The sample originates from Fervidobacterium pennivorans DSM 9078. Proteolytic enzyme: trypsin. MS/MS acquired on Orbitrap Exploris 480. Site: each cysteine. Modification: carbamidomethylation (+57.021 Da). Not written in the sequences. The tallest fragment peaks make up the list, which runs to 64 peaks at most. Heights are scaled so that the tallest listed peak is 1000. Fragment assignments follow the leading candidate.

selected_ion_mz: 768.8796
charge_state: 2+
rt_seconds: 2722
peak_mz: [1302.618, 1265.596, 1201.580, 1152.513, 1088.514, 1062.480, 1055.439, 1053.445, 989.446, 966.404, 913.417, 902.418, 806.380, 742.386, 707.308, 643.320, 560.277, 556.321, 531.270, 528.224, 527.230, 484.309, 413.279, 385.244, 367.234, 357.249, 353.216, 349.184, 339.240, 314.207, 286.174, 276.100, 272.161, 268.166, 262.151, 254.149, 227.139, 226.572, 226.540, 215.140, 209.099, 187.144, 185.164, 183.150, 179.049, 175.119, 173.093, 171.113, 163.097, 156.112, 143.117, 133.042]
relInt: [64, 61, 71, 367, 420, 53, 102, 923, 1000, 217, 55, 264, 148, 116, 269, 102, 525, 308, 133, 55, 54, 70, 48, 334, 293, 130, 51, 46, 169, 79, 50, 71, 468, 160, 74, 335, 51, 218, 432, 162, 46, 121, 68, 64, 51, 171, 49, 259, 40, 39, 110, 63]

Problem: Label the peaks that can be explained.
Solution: {"C(cam) immonium": 133.04, "a2": 143.12, "b2": 171.11, "int(AT)": 173.09, "y1": 175.12, "int(TL-CO)": 187.14, "int(TL)": 215.14, "b3-H2O": 254.15, "y2": 262.15, "int(ATL-H2O)": 268.17, "b3": 272.16, "int(ATL)": 286.17, "int(TLV)": 314.21, "y3": 349.18, "a4": 357.25, "b4-H2O": 367.23, "b4": 385.24, "b5": 484.31, "y9++": 527.23, "y5": 560.28, "y6-CH4SO": 643.32, "y6": 707.31, "y7-CH4SO": 742.39, "y7": 806.38, "y8-CH4SO": 902.42, "y8": 966.40, "y9-CH4SO": 989.45, "y9": 1053.45, "y10-CH4SO": 1088.51, "y10": 1152.51, "y11": 1265.60}

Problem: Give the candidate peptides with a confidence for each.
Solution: VATLVSCVM[Oxidation]PNSSR
How sure: 0.99

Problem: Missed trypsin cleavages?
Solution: None were missed.

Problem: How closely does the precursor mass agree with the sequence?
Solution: Taking 768.8791 as the calculated m/z, the error equals +0.7 ppm.

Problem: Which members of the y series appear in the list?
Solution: y1, y2, y3, y5, y6, y7, y8, y9, y10 and y11.